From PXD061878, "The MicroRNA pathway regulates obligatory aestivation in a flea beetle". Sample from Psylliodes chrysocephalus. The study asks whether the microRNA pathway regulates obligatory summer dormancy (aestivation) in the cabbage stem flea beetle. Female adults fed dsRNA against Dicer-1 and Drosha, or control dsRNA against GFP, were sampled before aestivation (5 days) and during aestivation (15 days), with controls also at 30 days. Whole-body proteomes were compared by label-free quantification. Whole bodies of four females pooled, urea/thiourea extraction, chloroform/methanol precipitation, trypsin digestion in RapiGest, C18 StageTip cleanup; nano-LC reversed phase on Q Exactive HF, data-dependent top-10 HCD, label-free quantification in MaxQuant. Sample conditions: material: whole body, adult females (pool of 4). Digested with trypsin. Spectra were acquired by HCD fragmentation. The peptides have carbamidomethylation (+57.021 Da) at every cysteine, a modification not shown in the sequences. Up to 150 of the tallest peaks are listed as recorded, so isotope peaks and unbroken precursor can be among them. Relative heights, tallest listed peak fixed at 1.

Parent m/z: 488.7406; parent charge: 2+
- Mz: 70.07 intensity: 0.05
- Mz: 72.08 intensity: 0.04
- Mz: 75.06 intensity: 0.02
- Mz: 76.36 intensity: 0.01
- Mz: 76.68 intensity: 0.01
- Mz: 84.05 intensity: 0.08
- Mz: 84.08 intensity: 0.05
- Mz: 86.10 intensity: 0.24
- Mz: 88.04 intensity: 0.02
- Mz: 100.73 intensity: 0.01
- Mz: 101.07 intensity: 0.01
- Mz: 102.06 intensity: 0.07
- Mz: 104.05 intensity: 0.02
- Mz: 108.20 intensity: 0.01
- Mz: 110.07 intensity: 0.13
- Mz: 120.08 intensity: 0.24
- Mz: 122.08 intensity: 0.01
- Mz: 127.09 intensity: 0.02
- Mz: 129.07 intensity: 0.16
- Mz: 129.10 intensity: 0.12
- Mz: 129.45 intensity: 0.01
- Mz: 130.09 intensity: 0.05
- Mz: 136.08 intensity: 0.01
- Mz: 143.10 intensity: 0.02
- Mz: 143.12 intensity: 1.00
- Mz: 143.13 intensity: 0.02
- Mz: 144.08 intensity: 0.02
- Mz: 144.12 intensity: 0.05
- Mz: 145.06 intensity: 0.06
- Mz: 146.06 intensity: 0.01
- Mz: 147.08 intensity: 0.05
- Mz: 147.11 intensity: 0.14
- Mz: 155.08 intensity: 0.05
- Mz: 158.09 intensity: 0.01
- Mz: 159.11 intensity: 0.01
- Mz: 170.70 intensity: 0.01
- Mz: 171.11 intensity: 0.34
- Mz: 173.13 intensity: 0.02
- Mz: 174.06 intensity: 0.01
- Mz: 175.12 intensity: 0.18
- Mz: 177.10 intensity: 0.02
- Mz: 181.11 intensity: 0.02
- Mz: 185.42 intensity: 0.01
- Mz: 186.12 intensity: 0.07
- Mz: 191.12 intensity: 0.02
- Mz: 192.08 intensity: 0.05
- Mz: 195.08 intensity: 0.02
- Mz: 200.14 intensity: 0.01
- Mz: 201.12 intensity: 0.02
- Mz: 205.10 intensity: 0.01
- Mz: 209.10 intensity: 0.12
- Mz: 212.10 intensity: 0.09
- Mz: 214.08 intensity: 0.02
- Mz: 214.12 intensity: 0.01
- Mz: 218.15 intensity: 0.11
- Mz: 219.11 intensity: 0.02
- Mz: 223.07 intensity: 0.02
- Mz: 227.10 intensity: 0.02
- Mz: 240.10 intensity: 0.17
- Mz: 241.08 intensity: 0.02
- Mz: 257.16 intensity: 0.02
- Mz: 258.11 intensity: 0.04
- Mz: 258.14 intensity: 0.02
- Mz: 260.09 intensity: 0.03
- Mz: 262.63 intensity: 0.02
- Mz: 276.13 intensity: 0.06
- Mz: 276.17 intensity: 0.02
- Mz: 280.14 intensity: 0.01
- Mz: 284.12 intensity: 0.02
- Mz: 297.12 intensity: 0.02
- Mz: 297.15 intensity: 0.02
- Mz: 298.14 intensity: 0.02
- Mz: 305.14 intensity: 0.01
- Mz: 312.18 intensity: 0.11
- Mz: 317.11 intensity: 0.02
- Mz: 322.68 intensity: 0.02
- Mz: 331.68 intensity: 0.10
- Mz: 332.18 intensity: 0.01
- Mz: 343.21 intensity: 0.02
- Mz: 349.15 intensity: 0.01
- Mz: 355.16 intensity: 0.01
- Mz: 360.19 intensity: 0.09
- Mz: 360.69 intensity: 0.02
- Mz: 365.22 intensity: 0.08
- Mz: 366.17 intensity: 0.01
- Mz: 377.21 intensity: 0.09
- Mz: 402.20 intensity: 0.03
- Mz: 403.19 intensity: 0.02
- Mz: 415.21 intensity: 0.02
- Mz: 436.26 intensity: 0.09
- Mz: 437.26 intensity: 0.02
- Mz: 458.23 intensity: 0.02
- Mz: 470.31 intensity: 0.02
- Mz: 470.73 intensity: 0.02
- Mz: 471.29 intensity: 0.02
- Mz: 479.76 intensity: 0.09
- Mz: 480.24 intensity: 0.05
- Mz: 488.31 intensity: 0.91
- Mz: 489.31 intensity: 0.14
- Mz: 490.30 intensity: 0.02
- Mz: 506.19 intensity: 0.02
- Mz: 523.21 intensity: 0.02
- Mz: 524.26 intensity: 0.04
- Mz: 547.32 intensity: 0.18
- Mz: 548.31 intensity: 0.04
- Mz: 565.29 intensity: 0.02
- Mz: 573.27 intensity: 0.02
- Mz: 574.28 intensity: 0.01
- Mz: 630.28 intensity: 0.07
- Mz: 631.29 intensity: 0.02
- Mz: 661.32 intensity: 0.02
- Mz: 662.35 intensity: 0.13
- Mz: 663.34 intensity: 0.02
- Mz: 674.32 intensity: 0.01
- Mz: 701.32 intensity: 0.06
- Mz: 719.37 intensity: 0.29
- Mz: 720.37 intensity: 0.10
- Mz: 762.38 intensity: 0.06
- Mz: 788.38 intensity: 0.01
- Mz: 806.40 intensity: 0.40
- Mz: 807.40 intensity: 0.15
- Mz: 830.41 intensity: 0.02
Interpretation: EQGPEAFAK
P(correct): 0.99
Other possibilities: nothing close
Mods: none | Elemental formula: C43H65N11O15 | Explained intensity: 27% | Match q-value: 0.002 | From protein: Pyruvate carboxylase (PSYICH_LOCUS11609, A0A9P0CYZ9) | Organism: Psylliodes chrysocephalus | Order not shown by the fragments: E1-Q2
Identified fragments:
ion	m/z
y1	147.11
y2	218.15
y3	365.22
y4	436.26
y5	565.29
y6	662.35
y6 2+	331.68
y7	719.37
y7 2+	360.19
b2	258.11
y1-H2O	129.10
y1-NH3	130.09
y2-H2O	200.14
y2-NH3	201.12
y6-H2O 2+	322.68
y8-NH3	830.41
y8-H2O 2+	415.21
b2-H2O	240.10
b2-NH3	241.08
b3-H2O	297.12
b5-H2O	523.21
a1	102.06
int. GPE	284.12
int. PEA	298.14
int. GPEA	355.16
P immonium	70.07
E-H2O immonium	84.05
K-NH3 immonium	84.08
Q immonium	101.07
F immonium	120.08
y6 2+ iso1	332.18
y7 2+ iso1	360.69
y4 iso1	437.26
y7 iso1	720.37